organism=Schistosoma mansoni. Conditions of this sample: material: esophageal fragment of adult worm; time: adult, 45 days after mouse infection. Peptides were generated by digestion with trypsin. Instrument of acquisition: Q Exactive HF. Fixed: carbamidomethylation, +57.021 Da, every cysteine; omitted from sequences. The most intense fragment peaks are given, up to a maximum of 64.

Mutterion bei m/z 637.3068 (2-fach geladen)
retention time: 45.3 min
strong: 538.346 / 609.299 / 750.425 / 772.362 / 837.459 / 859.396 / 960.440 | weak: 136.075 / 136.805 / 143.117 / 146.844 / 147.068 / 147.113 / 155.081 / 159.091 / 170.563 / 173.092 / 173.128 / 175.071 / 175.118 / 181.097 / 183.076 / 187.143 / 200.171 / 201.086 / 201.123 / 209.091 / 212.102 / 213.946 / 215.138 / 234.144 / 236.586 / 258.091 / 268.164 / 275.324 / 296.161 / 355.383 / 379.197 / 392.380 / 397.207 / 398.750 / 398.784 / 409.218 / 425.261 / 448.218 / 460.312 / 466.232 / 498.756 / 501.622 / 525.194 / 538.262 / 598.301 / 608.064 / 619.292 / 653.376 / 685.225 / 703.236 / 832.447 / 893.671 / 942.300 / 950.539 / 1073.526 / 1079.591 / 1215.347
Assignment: EALTSYAEAYR (secure, 99%)
Modified residues: none
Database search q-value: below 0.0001
From protein: TPR_REGION domain-containing protein (A0A3Q0KUD7)
Residues: 588-598
Protein's organism: Schistosoma mansoni
Interpreted peaks: imm. Y (136.075), a2 (173.092), y1 (175.118), b2-18 (183.076), int LT-28 (187.143), b2 (201.086), int LT (215.138), b3-18 (296.161), b4-18 (397.207), y3 (409.218), y4 (538.262), y5 (609.299), y6 (772.362), y7 (859.396), y8 (960.440), y9 (1073.526)
Another precursor seems to contribute: QPSDDCPCLSPDIIHR, charge 3, m/z 637.29; its peaks: y3 (425.261), y4 (538.346), y5 (653.376), b6 (703.236), y6 (750.425), y7 (837.459), y8 (950.539)